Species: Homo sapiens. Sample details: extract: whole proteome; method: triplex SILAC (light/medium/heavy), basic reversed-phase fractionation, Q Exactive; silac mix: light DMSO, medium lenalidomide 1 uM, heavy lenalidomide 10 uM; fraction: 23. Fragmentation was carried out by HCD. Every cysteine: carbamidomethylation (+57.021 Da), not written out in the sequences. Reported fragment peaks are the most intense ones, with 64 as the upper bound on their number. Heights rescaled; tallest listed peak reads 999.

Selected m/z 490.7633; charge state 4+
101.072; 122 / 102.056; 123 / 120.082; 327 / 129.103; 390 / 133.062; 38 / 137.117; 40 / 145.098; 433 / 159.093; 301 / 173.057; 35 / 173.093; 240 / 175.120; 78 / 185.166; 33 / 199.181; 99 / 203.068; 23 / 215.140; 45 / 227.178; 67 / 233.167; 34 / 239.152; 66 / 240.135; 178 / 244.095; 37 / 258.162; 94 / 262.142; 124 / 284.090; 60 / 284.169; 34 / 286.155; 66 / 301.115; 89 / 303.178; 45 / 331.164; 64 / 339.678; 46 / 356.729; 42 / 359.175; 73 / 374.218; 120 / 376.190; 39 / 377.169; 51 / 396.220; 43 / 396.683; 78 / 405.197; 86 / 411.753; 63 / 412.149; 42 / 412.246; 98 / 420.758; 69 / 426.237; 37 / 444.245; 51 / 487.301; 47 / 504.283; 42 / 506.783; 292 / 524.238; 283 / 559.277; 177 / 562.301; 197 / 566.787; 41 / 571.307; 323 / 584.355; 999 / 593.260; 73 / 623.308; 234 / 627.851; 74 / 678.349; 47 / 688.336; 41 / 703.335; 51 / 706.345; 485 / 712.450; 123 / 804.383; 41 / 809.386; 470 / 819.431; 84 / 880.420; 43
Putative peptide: SDKLDFLEGDQKPLAQR [very strong]
Calculated monoisotopic mass: 1959.0062 Da; Explained intensity: 53%; Source protein: Probable rRNA-processing protein EBP2 (EBNA1BP2, Q99848); Species: Homo sapiens; Residues whose order the peaks leave open: S1-D2, G9-D10
Identified fragments:
Imm-Q: 101.07
Imm-E: 102.06
Imm-F: 120.08
int(GD): 173.06
y1: 175.12
b2: 203.07
int(DQ): 244.10
y5-NH3 2+: 284.17
y2-NH3: 286.16
int(GDQ): 301.12
y2: 303.18
b3: 331.16
y6 2+: 356.73
y3: 374.22
int(LDF): 376.19
y7-NH3 2+: 412.25
y7 2+: 420.76
b4-H2O: 426.24
b4: 444.25
y4: 487.30
int(KLDF): 504.28
y9 2+: 506.78
b5: 559.28
y10-H2O 2+: 562.30
y10 2+: 571.31
y5: 584.36
y11 2+: 627.85
a6: 678.35
b6-H2O: 688.34
b6: 706.35
y6: 712.45
b7: 819.43